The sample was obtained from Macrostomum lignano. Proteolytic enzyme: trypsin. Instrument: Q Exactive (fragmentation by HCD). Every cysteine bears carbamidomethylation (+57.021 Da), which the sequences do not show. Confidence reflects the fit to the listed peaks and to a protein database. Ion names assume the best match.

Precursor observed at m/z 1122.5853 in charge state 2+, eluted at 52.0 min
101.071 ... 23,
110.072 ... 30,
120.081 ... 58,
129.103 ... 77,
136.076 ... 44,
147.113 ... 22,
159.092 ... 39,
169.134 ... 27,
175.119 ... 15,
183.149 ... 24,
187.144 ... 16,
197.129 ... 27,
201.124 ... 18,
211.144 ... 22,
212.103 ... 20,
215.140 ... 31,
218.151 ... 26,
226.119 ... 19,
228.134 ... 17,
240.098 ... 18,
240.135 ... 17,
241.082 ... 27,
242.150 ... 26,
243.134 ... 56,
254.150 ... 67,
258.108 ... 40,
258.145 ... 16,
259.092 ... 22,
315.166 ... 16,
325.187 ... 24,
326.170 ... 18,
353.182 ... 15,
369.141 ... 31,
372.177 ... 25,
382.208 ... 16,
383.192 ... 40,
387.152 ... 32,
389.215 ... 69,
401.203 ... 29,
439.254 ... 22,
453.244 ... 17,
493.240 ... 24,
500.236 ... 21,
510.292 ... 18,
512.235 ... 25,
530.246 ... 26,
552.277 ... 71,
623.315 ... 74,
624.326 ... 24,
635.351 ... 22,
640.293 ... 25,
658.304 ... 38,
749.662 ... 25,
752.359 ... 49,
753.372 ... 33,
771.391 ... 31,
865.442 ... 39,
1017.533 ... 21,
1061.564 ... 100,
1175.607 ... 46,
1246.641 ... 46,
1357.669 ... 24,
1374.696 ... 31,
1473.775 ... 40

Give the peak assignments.
147.113 y1 +K, 218.151 y2 +A, 389.215 y4 +GN, 552.277 y5 +Y, 623.315 y6 +A, 752.359 y7 +E, 865.442 y8 +L, 1061.564 y10 +PV, 1175.607 y11 +N, 1246.641 y12 +A, 1374.696 y13 +Q, 1473.775 y14 +V, 401.203 b4, 530.246 b5 +E, 658.304 b6 +Q, 771.391 b7 +I, 129.103 y1-H2O, 201.124 y2-NH3, 315.166 y3-NH3, 1357.669 y13-NH3, 254.150 b3-H2O, 383.192 b4-H2O, 512.235 b5-H2O, 640.293 b6-H2O, 753.372 b7-H2O, 169.134 int PV-CO, 187.144 int TL-CO, 197.129 int PV, 212.103 int NP, 215.140 int TL, 228.134 int VQ, 240.098 int EQ-H2O, 241.082 int EE-H2O, 242.150 int QI, 243.134 int LE, 258.108 int EQ, 259.092 int EE, 369.141 int EEQ-H2O, 372.177 int LEE, 382.208 int ANPV, 387.152 int EEQ, 439.254 int PVLE, 500.236 int LEEQ, 510.292 int PVLEA, 101.071 imm. Q, 136.076 imm. Y

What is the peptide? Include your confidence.
* GTLEEQIVQANPVLEAYGNAK [90%]

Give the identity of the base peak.
m/z 1061.564 = y10; the last 10 residues (PVLEAYGNAK), charge 1+.

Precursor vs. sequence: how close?
The calculated m/z comes out at 1122.5790, for an error of +5.6 ppm.